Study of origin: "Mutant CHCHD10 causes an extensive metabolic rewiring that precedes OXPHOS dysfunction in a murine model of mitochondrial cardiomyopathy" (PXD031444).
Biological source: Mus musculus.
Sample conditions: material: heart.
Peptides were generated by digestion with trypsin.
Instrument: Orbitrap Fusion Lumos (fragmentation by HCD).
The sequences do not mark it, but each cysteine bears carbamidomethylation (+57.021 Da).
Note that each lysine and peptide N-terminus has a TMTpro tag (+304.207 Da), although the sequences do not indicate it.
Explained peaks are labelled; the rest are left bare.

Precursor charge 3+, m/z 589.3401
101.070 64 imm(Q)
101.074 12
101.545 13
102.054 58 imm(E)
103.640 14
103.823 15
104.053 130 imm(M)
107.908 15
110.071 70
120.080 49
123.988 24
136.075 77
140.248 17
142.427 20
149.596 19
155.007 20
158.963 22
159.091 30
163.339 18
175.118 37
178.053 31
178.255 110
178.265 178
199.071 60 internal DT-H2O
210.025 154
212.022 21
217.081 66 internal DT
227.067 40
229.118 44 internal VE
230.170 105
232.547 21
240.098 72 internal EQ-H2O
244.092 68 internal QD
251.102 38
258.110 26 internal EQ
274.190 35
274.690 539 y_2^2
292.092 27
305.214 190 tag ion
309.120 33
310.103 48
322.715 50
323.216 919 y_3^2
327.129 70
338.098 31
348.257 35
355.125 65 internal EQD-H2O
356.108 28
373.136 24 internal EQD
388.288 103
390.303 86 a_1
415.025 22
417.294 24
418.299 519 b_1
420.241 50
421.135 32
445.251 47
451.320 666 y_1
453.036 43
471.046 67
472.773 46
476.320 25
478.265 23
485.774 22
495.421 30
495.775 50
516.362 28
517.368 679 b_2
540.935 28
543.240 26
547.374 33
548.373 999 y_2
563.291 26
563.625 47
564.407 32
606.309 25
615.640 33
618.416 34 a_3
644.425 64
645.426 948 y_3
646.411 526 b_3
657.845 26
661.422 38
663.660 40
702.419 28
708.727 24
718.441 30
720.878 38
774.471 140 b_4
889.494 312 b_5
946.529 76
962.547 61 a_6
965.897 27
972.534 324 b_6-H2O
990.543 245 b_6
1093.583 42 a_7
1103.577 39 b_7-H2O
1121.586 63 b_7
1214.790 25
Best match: IVEQDTMPPK (confidence 0.99)
Modifications: only the fixed ones
Calculated monoisotopic mass: 1764.9941 Da
Precursor error: +2.5 ppm
Share of listed intensity explained: 74%
Backbone bonds with an ion: 9 of 9
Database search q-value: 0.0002
Measured neutral mass: 1764.998 Da
Order not fixed by the main ion series: none